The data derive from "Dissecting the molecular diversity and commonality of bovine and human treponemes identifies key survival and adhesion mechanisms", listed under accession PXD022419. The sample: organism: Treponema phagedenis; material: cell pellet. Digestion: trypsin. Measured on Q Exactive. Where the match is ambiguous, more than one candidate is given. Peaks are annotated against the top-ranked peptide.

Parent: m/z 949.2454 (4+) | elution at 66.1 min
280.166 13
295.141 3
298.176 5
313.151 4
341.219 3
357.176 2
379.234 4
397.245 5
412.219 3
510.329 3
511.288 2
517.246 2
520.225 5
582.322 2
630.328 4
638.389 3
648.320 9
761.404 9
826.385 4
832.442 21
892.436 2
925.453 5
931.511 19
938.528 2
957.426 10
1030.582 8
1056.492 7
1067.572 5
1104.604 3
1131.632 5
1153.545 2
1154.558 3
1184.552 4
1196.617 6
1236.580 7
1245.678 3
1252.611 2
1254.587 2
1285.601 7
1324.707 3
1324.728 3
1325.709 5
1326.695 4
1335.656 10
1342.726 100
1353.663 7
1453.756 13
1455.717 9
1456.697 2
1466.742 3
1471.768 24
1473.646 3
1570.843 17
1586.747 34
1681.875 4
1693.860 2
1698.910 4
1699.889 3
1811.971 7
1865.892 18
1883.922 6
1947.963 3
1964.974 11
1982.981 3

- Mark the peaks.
  520.225,y4
648.320,y5
761.404,y6
832.442,y7
931.511,y8
1030.582,y9
1131.632,y10
1245.678,y11
1342.726,y12
1471.768,y13
1570.843,y14
1698.910,y15
1811.971,y16
1104.604,y20²⁺
630.328,b6
1455.717,b13
1586.747,b14
1883.922,b17
1982.981,b18
1324.707,y12-H2O
1325.709,y12-NH3
1453.756,y13-H2O
1681.875,y15-NH3
1865.892,b17-H2O
1964.974,b18-H2O
280.166,int PVT-H2O
295.141,int PNT-H2O
298.176,int PVT
313.151,int PNT
341.219,int VIQ
357.176,int QVE
397.245,int PVTV
412.219,int PNTV
510.329,int PVTVI
511.288,int PNTVV
582.322,int PNTVVA
638.389,int PVTVIQ

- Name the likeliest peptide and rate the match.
  IGMTQVFNEQGHLMPVTVIQVEPNTVVALKDEEK - 99%

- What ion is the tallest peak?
  The identity of the m/z 1342.726 peak is y12: the last 12 residues (PNTVVALKDEEK), charge 1+.

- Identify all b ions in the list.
  b6, b13, b14, b17 and b18.